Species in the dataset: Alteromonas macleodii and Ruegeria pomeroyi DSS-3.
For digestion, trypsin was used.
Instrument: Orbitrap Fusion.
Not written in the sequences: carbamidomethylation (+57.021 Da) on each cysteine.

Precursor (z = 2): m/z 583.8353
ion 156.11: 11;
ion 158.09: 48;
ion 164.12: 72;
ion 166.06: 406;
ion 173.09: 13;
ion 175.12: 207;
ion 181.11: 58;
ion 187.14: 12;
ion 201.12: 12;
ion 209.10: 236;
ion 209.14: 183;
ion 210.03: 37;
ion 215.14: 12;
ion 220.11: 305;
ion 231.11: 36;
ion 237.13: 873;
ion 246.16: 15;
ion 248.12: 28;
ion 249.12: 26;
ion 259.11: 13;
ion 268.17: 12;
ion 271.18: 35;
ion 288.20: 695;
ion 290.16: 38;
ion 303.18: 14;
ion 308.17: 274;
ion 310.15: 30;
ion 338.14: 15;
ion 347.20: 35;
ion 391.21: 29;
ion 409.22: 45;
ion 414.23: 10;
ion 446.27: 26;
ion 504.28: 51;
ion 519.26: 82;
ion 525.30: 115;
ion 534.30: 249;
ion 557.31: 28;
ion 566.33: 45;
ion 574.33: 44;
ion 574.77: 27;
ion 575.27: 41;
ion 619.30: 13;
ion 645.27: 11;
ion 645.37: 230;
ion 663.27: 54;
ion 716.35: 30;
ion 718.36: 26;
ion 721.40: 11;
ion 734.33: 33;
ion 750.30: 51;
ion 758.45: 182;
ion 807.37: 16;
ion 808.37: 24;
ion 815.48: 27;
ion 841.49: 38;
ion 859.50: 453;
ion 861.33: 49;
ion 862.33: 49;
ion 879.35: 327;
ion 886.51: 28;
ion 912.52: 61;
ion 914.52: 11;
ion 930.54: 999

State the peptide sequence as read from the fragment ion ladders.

In neutral form, the 2+ precursor at m/z 583.8353 has a mass of 1165.656 Da.

The y-ion series, read from the C-terminus, with a start of 19.018 (water plus a proton):
y1 175.12: +156.10 = R
y2 246.16: +71.04 = A
y3 347.20: +101.04 = T
y4 446.27: +99.07 = V
y5 574.33: +128.06 = Q
y6 645.37: +71.04 = A
y7 758.45: +113.08 = L/I
y8 859.50: +101.05 = T
y9 930.54: +71.04 = A
Gap between the last y ion and the whole peptide (MH+): 236.12 = a gap consistent with H + V

b-ion series, N-terminus onward, starting at 1.007 (a proton):
b2 237.13: +236.12 = a gap consistent with H + V
b3 308.17: +71.04 = A
b4 409.22: +101.05 = T
b? 721.40: +312.18 = a gap (residues unknown)

Together the steps give {236.12}ATLAQVTAR, with each open stretch written as its mass. L stands for leucine or isoleucine, which have the same mass.

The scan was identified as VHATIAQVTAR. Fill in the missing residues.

236.12 Da is VH, whose residues add up to 236.127.
Total: 1165.657 Da calculated, 1165.656 Da from the precursor.

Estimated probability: 0.99
Matched peaks: y9+ 930.54 | b2+ 237.13 | y8+ 859.50 | b3+ 308.17 | y10++ 534.30 | int HA 209.10 | y6+ 645.37 | y1+ 175.12 | a2+ 209.14 | y7+ 758.45 | y10-H2O++ 525.30 | y9-H2O+ 912.52 | int HA-CO 181.11 | y1-NH3+ 158.09 | b4+ 409.22 | y5+ 574.33 | b3-H2O+ 290.16 | y8-H2O+ 841.49 | y3+ 347.20 | int HAT 310.15 | b4-H2O+ 391.21 | y5-NH3+ 557.31 | y4+ 446.27 | y2+ 246.16 | int AT 173.09 | int TI 215.14 | int VT 201.12 | int TI-CO 187.14 | b7+ 721.40 | int TIAQ 414.23
Likely interfering peptide: EFRDDTDLR (2+, m/z 583.78): y2+ 288.20 | y5+ 619.30 | b5+ 663.27 | y6+ 734.33 | b7+ 879.35